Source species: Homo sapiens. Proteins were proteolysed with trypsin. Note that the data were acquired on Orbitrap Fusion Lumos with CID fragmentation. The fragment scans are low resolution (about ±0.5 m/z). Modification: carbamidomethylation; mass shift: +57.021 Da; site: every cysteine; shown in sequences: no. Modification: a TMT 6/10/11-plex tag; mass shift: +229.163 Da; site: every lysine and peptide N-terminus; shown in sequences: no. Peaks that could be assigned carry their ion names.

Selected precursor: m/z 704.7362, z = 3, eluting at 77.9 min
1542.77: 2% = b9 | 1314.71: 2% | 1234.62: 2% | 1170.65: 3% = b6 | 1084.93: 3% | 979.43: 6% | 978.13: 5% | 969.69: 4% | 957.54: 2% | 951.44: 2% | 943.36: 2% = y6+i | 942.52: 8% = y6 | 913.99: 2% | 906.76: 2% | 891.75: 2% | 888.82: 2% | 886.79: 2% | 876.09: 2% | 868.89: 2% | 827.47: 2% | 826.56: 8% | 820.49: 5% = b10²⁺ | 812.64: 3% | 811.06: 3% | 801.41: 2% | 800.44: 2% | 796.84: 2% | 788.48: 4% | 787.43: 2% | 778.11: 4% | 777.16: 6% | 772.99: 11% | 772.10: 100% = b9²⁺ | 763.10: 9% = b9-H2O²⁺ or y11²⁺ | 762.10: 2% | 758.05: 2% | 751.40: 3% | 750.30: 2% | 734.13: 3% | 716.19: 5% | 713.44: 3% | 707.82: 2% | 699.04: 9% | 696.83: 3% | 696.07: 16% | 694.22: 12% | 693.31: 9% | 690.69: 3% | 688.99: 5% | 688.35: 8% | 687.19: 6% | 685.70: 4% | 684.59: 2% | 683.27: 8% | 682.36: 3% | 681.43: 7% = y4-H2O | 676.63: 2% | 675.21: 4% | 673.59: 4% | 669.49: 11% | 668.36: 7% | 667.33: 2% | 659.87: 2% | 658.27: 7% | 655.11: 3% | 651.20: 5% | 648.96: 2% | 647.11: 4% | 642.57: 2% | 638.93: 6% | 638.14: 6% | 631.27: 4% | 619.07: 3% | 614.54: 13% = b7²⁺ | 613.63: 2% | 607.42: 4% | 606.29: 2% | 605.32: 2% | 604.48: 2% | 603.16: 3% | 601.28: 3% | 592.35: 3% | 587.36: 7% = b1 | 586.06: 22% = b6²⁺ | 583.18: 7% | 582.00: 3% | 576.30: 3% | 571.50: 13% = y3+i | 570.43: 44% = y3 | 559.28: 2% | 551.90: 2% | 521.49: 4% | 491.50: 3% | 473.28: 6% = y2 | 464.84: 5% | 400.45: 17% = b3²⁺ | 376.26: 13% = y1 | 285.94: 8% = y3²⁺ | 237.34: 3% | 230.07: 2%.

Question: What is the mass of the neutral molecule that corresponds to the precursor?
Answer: In daltons, 2111.187, from (m/z − 1.00728) × 3.

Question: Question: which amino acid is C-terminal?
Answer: Lysine (K)

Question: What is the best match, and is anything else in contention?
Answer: KPDEIEGWEPPK
Probability correct: 99%

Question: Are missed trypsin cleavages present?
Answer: Missed sites: 0.